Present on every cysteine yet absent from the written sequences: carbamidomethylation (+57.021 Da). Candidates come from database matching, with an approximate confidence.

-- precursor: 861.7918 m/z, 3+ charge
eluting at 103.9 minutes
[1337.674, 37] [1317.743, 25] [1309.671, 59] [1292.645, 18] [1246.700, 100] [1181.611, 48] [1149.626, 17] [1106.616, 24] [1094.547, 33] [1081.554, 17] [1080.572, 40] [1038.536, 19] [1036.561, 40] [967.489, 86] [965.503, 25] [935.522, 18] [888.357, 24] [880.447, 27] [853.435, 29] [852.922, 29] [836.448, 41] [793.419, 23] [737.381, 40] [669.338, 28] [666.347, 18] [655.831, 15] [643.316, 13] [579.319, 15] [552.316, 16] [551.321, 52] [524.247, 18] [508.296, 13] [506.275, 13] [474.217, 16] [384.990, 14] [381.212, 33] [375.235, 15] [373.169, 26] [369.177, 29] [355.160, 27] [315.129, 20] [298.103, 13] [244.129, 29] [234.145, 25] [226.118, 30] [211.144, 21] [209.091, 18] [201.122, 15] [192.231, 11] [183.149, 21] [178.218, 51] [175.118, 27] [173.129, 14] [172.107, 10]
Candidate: DKETGDIKELHAPLTVVADGLFSK - very strong
Matched intensity: 49%
Cleavages seen: 13 of 23
Source protein: Squalene monooxygenase (SQLE, Q14534)
Labelled peaks:
- 234.145: y2
- 381.212: y3
- 551.321: y5
- 666.347: y6
- 737.381: y7
- 836.448: y8
- 935.522: y9
- 1036.561: y10
- 1246.700: y12
- 1317.743: y13
- 244.129: b2
- 373.169: b3
- 474.217: b4
- 1337.674: b12
- 669.338: b12++
- 226.118: b2-H2O
- 355.160: b3-H2O
- 315.129: b6-NH3++
- 1309.671: a12
- 173.129: int. TV-CO
- 183.149: int. PL-CO
- 201.122: int. TV
- 211.144: int. PL

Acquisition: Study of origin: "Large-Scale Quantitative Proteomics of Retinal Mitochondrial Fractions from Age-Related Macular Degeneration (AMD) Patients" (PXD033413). Organism of origin: Homo sapiens. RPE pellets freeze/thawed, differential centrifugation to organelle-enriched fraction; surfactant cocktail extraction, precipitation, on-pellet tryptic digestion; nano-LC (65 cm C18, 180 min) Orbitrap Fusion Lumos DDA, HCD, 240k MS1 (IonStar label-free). Sample conditions: material: retinal pigment epithelium, organelle-enriched fraction; clinical group: no AMD (Minnesota Grading System stage 1). Proteins were subjected to digestion with trypsin. For these measurements the instrument was Orbitrap Fusion Lumos.